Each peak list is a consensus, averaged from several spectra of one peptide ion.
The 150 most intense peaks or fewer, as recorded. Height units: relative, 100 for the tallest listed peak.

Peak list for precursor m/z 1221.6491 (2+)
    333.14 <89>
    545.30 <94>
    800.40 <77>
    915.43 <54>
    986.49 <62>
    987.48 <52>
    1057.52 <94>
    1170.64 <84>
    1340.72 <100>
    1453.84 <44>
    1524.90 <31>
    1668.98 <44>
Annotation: 1340.72 [y14]; 1057.52 [y11]; 545.30 [y5]; 333.14 [y3]; 1170.64 [y12]; 800.40 [y8]; 986.49 [y10]; 915.43 [y9]; 1453.84 [y15]; 1668.98 [y18]; 1524.90 [y16]
Ranked matches:
1) AM(ox)EAIGNAGSALGILAADGVVLVGEK [90%]
Modifications: oxidation on M2 | Molecular formula: C105H180N28O36S | Monoisotopic mass: 2441.2836 Da | Cleavages seen: 11 of 25

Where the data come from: Sample species: Zea mays. Fragmentation type: HCD. Fragment m/z values are accurate only to about 0.5.